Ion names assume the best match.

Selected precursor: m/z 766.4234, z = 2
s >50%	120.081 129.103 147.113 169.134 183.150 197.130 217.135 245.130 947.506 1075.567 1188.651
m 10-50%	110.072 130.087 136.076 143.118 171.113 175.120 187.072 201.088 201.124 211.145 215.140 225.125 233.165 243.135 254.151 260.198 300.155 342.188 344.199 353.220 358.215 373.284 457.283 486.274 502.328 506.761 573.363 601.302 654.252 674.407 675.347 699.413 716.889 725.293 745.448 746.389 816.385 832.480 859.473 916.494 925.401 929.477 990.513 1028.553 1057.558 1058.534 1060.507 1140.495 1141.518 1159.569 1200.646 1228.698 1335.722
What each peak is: y(1) (147.11), y(2) (260.20), y(3) (373.28), y(4) (502.33), y(5) (573.36), y(6) (674.41), y(7) (745.45), y(8) (832.48), y(9) (947.51), y(10) (1075.57), y(11) (1188.65), y(12) (1335.72), y(13)^2+ (716.89), b(2) (197.13), b(3) (344.20), b(4) (457.28), b(11) (1159.57), y(1)-18 (129.10), y(1)-17 (130.09), y(10)-18 (1057.56), y(10)-17 (1058.53), a(2) (169.13), internal AE (201.09), internal EL-28 (215.14), internal PF-28 (217.14), internal EL-18 (225.13), internal EL (243.14), internal PF (245.13), internal PFL (358.22), internal PFLQ (486.27), internal PFLQD (601.30), F immonium (120.08)
Potential peptides:
1) VPFLQDSATAELLK, probability 99%
Mods: none; Molecular formula: C70H114N16O22; Precursor error: +1.9 ppm; Bonds covered: 13 of 13; Measured neutral mass: 1530.832 Da
Likely interfering peptide: ISMPIMIAPTAMQK (2+, m/z 766.41): b(2) (201.12), y(6) (675.35), y(7) (746.39), y(8) (859.47), y(9) (990.51), y(11) (1200.65)

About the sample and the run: Protein digestion was performed with trypsin. For these spectra the fragmentation method was HCD.